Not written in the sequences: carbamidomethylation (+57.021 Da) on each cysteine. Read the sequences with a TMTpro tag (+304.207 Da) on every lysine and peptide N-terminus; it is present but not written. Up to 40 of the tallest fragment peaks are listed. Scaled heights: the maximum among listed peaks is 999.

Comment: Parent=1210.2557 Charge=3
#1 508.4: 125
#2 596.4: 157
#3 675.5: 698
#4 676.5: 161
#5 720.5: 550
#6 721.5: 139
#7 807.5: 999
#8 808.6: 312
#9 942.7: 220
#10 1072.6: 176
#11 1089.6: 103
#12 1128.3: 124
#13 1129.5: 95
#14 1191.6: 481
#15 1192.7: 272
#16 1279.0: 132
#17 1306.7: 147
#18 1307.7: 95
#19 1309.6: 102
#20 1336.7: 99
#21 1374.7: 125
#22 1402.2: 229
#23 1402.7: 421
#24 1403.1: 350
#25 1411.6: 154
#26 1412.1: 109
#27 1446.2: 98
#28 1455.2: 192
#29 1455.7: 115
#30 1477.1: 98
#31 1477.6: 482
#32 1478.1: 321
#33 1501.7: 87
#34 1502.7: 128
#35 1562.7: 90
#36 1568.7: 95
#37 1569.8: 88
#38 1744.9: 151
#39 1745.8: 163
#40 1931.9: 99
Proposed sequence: VTGLPGQDGPFQ[Deamidated]DGAWEDFDPTWSPDGK (confidence 0.55) / VTGLPGQDGPFQDGAWEDFDPTWSPDGK picked at isotope +1 (confidence 0.30)
The 1 Da shift has two readings: isotope or deamidation.
Assignments, taking the likeliest candidate:
#1 508.4: 125 "y2"
#2 596.4: 157 "y8++"
#3 675.5: 698 "b4"
#4 676.5: 161 "b4 isotope"
#5 720.5: 550 "y4"
#6 721.5: 139 "y4 isotope"
#7 807.5: 999 "y5"
#8 808.6: 312 "y5 isotope"
#9 942.7: 220 "y13++"
#10 1072.6: 176 "b8"
#11 1089.6: 103 "unassigned"
#12 1128.3: 124 "unassigned"
#13 1129.5: 95 "b9"
#14 1191.6: 481 "y8"
#15 1192.7: 272 "y8 isotope"
#16 1279.0: 132 "y20++"
#17 1306.7: 147 "y9"
#18 1307.7: 95 "y9 isotope"
#19 1309.6: 102 "b22-H2O++"
#20 1336.7: 99 "y21++"
#21 1374.7: 125 "unassigned"
#22 1402.2: 229 "unassigned"
#23 1402.7: 421 "b23-H2O++"
#24 1403.1: 350 "unassigned"
#25 1411.6: 154 "b23++"
#26 1412.1: 109 "unassigned"
#27 1446.2: 98 "b24-H2O++"
#28 1455.2: 192 "b24++"
#29 1455.7: 115 "unassigned"
#30 1477.1: 98 "unassigned"
#31 1477.6: 482 "y24++"
#32 1478.1: 321 "unassigned"
#33 1501.7: 87 "unassigned"
#34 1502.7: 128 "b12"
#35 1562.7: 90 "y26++"
#36 1568.7: 95 "y11"
#37 1569.8: 88 "y11 isotope"
#38 1744.9: 151 "unassigned"
#39 1745.8: 163 "unassigned"
#40 1931.9: 99 "b16"

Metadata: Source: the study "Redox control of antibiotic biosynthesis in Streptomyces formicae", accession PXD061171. Source species: Streptomyces formicae. The sample: material: whole-cell biomass; medium: SFM agar; time: 5 days growth. Peptides were generated by digestion with trypsin. Data were collected with CID fragmentation on Orbitrap Eclipse. Expect fragment mass errors of up to 0.5 m/z.